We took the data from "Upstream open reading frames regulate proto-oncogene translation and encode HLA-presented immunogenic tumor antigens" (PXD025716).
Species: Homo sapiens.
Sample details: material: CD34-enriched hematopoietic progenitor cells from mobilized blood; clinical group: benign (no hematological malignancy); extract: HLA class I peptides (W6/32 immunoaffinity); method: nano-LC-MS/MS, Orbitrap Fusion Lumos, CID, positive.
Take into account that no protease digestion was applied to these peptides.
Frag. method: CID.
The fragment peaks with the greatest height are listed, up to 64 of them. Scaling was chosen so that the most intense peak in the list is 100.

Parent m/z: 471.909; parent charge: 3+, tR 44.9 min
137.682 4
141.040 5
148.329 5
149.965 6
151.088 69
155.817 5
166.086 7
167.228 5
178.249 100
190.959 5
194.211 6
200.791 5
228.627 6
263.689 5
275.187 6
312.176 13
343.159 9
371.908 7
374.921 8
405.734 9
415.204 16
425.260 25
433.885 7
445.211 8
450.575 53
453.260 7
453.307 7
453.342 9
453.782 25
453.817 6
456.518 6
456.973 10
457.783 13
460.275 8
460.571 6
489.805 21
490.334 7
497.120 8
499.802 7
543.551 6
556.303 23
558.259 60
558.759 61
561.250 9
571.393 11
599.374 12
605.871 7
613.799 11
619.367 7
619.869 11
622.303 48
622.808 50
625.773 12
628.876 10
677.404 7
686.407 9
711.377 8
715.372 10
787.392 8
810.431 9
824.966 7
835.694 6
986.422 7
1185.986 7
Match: GIKPEWM(ox)MIHR [98%]
Theoretical neutral mass: 1412.7057 Da
Cleavages seen: 7 of 10
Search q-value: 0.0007
Observed mass: 1412.705 Da
Stretches of unproven order: G1-I2, P4-E5, H10-R11
Matched peaks:
mz,ion
312.176,y2
415.204,y9^3
425.260,y3
445.211,y6^2
450.575,precursor-CH4SO^3
556.303,y4
558.259,y8^2
558.759,y8^2 iso1
622.303,y9^2
622.808,y9^2 iso1
711.377,b6